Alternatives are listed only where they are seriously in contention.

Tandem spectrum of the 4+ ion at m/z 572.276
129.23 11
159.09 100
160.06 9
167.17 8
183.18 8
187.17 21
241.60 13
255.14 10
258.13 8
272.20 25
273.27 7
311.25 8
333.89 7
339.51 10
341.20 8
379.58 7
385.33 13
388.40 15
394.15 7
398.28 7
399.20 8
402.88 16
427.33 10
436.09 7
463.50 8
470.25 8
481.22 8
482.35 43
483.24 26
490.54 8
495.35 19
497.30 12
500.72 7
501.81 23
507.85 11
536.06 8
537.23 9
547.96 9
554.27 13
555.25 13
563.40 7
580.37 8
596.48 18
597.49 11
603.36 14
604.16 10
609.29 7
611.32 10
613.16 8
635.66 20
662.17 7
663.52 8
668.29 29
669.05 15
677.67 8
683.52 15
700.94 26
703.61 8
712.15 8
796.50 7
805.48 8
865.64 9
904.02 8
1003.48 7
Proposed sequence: SVPPVARSS[Phospho]PQHS[Phospho]LSNPLPR
P(correct): 0.75
Runners-up: SVPPVARS[Phospho]SPQHS[Phospho]LSNPLPR, 0.20
Positional isomers that this scan does not fully resolve.
Protein: Serine/threonine-protein kinase tousled-like 2 (TLK2, Q86UE8) | Protein positions: 103-122 | Measured neutral mass: 2285.075 Da
Fragment assignments (first sequence):
129.23 11 n/a
159.09 100 a(2)
160.06 9 n/a
167.17 8 n/a
183.18 8 n/a
187.17 21 b(2)
241.60 13 n/a
255.14 10 n/a
258.13 8 n/a
272.20 25 y(2)
273.27 7 n/a
311.25 8 n/a
333.89 7 n/a
339.51 10 n/a
341.20 8 n/a
379.58 7 n/a
385.33 13 y(3)
388.40 15 n/a
394.15 7 n/a
398.28 7 n/a
399.20 8 n/a
402.88 16 n/a
427.33 10 n/a
436.09 7 n/a
463.50 8 n/a
470.25 8 n/a
481.22 8 n/a
482.35 43 y(4)
483.24 26 n/a
490.54 8 n/a
495.35 19 n/a
497.30 12 n/a
500.72 7 n/a
501.81 23 y(9)-H3PO4^2
507.85 11 n/a
536.06 8 n/a
537.23 9 n/a
547.96 9 precursor-H3PO4^4
554.27 13 n/a
555.25 13 n/a
563.40 7 n/a
580.37 8 n/a
596.48 18 y(5)
597.49 11 n/a
603.36 14 n/a
604.16 10 n/a
609.29 7 n/a
611.32 10 n/a
613.16 8 n/a
635.66 20 n/a
662.17 7 n/a
663.52 8 y(11)^2
668.29 29 n/a
669.05 15 n/a
677.67 8 n/a
683.52 15 y(6)
700.94 26 n/a
703.61 8 n/a
712.15 8 n/a
796.50 7 y(7)
805.48 8 n/a
865.64 9 y(8)-H3PO4
904.02 8 y(15)^2
1003.48 7 n/a

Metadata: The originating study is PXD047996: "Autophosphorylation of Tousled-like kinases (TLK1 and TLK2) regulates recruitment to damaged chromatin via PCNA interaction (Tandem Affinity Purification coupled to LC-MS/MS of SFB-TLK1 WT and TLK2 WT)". In terms of species, the sample is from Homo sapiens. Recorded for this sample: strain: HEK293T; material: cell lysate, soluble fraction; genotype: overexpression of SFB-tagged TLK2 wild type; treatment: bait SFB-TLK2; time: 24 hours after transfection; medium: DMEM with 10% fetal bovine serum; extract: tandem affinity purification (streptavidin, S-protein). The instrument was Orbitrap Fusion. MS2 resolution: low (0.5 m/z tolerance).